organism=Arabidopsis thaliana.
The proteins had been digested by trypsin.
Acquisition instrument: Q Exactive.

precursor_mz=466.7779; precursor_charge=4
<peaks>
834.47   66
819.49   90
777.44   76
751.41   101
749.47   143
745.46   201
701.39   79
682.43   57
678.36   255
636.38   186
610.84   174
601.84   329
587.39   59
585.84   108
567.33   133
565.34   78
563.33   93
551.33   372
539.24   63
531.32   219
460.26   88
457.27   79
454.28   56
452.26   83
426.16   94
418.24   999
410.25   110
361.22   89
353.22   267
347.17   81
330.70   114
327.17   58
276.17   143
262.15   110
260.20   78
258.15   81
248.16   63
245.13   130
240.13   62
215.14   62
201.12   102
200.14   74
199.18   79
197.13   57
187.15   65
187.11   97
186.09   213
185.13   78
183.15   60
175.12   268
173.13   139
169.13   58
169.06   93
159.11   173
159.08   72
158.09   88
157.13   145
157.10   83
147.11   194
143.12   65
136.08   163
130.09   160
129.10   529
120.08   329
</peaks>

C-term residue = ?
Arginine [R].

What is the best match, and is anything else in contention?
{"KVVQNIHLSGGSLLGVSR": "99%"}

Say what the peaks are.
158.09: y1-NH3
175.12: y1
240.13: int LSG-H2O
245.13: y2-NH3
258.15: int LSG
262.15: y2
276.17: b5-H2O 2+
361.22: y3
410.25: b7 2+
418.24: y4
531.32: y5
551.33: b5-H2O
567.33: b11 2+
601.84: b12-H2O 2+
610.84: b12 2+
682.43: b6
819.49: b7

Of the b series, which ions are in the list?
b6, b7, b11 and b12.

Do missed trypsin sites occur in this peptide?
1, namely after K1.

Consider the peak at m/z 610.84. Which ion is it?
m/z 610.84 is assigned as b12 2+, that is, the first 12 residues (KVVQNIHLSGGS), charge 2+.